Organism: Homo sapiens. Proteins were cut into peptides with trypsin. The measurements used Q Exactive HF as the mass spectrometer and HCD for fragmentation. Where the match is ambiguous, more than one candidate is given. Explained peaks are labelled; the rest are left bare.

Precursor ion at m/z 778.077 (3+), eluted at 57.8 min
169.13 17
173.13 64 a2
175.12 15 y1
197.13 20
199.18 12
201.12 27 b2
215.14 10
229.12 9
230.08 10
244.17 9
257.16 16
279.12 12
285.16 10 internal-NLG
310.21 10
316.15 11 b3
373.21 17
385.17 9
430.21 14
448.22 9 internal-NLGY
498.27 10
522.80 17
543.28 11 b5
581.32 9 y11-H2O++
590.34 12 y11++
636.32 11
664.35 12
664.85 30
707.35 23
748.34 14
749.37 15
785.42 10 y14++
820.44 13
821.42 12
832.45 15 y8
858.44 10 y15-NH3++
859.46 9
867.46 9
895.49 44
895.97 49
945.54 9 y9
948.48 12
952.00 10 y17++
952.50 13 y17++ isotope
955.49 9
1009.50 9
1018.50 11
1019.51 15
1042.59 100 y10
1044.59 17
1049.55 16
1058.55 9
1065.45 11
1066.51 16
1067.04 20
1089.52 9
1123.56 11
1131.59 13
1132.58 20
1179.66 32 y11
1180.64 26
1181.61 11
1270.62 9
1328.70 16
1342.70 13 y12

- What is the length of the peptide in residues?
  Its length is 21 residues.

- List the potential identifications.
  SLDNLGYNLYHPLGSELASIR
Assignment confidence: 0.99

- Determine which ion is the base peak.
  m/z 1042.59 corresponds to y10, i.e. the last 10 residues (PLGSELASIR), charge 1+.

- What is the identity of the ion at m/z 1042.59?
  Ion: y10. m/z: 1042.59. Corresponds to the last 10 residues (PLGSELASIR), charge 1+.

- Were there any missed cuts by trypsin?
  None were missed.

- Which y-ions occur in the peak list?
  y1, y8, y9, y10, y11, y12, y14 and y17.